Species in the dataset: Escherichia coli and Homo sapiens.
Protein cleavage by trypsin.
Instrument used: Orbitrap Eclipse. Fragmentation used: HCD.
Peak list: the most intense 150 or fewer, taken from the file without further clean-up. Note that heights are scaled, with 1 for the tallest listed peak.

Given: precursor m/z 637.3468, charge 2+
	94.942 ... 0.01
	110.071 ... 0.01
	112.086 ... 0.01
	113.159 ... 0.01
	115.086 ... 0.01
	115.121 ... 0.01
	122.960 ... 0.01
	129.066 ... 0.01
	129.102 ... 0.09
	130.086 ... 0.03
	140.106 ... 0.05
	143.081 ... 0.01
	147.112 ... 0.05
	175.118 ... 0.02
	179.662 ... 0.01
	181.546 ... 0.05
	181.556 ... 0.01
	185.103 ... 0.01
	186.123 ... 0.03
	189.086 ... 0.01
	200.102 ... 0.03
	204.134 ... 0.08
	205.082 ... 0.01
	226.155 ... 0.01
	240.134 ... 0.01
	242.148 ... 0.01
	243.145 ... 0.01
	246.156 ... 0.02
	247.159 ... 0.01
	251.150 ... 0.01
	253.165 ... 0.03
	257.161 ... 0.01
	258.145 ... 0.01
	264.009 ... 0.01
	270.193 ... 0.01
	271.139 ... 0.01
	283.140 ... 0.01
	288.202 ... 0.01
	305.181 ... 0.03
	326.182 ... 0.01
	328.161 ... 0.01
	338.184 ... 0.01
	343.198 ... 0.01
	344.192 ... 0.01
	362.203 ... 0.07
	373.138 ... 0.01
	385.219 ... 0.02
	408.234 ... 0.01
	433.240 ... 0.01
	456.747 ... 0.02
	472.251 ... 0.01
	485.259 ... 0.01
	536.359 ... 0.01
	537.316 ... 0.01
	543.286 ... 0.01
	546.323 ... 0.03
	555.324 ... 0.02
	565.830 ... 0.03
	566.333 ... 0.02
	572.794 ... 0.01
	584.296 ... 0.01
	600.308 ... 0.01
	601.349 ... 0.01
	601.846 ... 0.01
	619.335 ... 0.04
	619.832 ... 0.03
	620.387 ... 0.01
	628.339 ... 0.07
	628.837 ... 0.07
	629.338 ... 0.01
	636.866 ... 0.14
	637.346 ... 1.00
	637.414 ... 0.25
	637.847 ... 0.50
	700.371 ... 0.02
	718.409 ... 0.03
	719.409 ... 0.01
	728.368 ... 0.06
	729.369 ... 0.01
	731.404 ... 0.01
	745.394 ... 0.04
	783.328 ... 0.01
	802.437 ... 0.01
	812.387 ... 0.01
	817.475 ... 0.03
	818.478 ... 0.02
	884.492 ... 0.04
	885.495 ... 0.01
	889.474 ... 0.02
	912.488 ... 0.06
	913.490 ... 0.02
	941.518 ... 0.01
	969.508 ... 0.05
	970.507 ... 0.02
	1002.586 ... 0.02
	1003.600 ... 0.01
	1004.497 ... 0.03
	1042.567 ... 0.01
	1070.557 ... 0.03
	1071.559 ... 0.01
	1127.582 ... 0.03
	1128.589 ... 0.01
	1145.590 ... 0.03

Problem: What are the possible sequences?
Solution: IRDSAGQK[+56.0262]GTGK [0.90]

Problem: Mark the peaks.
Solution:
- y1, 147.112
- y2, 204.134
- y3, 305.181
- y4, 362.203
- y5, 546.323
- y7, 731.404
- y8, 802.437
- y9, 889.474
- y10, 1004.497
- b2, 270.193
- b3, 385.219
- b4, 472.251
- b5, 543.286
- b6, 600.308
- b7, 728.368
- b8, 912.488
- b8^2+, 456.747
- b9, 969.508
- b9^2+, 485.259
- b10, 1070.557
- b11, 1127.582
- y1-H2O, 129.102
- y1-NH3, 130.086
- y2-H2O, 186.123
- y4-H2O, 344.192
- b2-NH3, 253.165
- a7, 700.371
- a8, 884.492
- a9, 941.518
- a10, 1042.567
- prec-H2O^2+, 628.339
- prec^2+, 637.346
- internal AG, 129.066
- internal K[+56.0262]G, 242.148
- internal K[+56.0262]GT, 343.198
- immonium R-NH3, 112.086
- prec-H2O^2+ isotope, 628.837
- prec-H2O^2+ 2nd isotope, 629.338
- prec^2+ isotope, 637.847
- b7 isotope, 729.369
- a8 isotope, 885.495
- b8 isotope, 913.490
- b9 isotope, 970.507
- b10 isotope, 1071.559
- b11 isotope, 1128.589

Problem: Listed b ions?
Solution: b2, b3, b4, b5, b6, b7, b8, b9, b10 and b11.

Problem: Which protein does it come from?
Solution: 6-phosphogluconate dehydrogenase, decarboxylating (PGD, P52209, Homo sapiens), residues 254 to 265.

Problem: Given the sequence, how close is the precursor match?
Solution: Computed m/z 637.3466, giving +0.3 ppm error.